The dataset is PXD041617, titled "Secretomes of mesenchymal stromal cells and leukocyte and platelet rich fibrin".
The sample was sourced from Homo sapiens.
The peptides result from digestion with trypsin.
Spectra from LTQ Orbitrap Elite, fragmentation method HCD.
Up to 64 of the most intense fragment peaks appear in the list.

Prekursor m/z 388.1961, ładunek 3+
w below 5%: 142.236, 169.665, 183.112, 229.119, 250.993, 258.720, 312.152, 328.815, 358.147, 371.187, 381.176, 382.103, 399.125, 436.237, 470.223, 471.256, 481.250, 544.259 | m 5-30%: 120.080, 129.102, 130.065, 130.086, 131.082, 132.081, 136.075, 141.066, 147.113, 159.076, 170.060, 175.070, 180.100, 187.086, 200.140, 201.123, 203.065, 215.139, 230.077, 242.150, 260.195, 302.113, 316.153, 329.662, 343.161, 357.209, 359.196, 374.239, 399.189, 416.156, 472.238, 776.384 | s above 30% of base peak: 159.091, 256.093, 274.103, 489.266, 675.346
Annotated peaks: 129.102 [y1-H2O]; 130.086 [y1-NH3]; 131.082 [a2]; 141.066 [b2-H2O]; 147.113 [y1]; 159.076 [b2]; 159.091 [Imm-W]; 175.070 [SD-CO internal]; 201.123 [DL-CO internal]; 203.065 [SD internal]; 215.139 [LT internal]; 229.119 [DL internal]; 230.077 [DN internal]; 256.093 [b3-H2O]; 260.195 [y2]; 274.103 [b3]; 302.113 [WD internal]; 329.662 [y5-NH3++]; 343.161 [DNL internal]; 357.209 [y3-NH3]; 374.239 [y3]; 416.156 [WDN internal]; 436.237 [y7-H2O++]; 470.223 [b5-H2O]; 471.256 [y4-H2O]; 472.238 [y4-NH3]; 489.266 [y4]; 675.346 [y5]
Possible identities:
- ASDLTWDNLK (confidence 99%)
Formula: C51H79N13O18; Theoretical neutral mass: 1161.5666 Da; Precursor error: -0.1 ppm; Share of listed intensity explained: 74%; Bond coverage: 7 of 9; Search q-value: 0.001